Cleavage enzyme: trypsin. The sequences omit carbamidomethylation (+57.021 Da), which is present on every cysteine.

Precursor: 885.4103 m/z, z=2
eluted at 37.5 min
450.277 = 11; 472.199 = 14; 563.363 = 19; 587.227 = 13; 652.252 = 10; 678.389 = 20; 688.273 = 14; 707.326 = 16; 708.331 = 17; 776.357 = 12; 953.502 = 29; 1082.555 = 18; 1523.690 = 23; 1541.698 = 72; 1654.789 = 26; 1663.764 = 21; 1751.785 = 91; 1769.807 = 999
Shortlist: {"DIQDDTESTSDLFKR": "almost certain"}
Chemical formula: C73H116N20O31
Theoretical neutral mass: 1768.8115 Da
Mass error: -3.1 ppm
Matched intensity: 89%
Cleavages seen: 10 of 14
Neutral mass: 1768.806 Da
Order not fixed by the main ion series: S8-S10, F13-R15
Identified fragments:
y3	450.277
b4	472.199
y4	563.363
b5	587.227
y5	678.389
b6	688.273
y12^2	707.326
y8	953.502
y9	1082.555
y13-18	1523.690
y13	1541.698
y14	1654.789
precursor	1769.807